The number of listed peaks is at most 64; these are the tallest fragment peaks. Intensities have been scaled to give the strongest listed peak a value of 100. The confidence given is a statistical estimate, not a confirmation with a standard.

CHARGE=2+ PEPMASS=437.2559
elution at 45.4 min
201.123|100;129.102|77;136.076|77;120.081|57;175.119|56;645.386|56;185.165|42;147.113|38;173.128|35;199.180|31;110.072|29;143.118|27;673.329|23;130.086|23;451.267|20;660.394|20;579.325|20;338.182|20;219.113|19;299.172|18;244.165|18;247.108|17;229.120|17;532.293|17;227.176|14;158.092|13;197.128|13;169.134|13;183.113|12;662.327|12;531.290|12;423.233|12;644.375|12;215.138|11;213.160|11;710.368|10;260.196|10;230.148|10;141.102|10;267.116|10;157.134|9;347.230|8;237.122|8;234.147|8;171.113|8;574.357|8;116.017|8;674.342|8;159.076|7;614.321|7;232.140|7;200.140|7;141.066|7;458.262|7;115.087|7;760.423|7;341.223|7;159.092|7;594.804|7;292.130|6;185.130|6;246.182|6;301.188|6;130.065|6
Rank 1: DIAVQLSK (0.95)
PTMs: none
Chemical formula: C38H68N10O13
Intensity explained: 31%
Bond coverage: 5 of 7
From protein: Death domain-containing protein (GEV33_011212, A0A8J6L931)
Location: 22-29
Taxon: Tenebrio molitor
Neutral mass: 872.497 Da
Matched peaks:
ion	m/z
a2	201.123
y1-H2O	129.102
y6	645.386
y1	147.113
y1-NH3	130.086
internal AVQ	299.172
b2	229.120
b7-NH3	710.368
y3	347.230
y2	234.147
y5	574.357
y4-NH3	458.262

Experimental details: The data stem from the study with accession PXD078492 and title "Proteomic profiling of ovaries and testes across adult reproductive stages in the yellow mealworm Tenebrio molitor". Source species: Tenebrio molitor. The sample: material: ovary; time: 1 days post-eclosion. The peptides result from digestion with trypsin. Spectra from Q Exactive HF, fragmentation method HCD.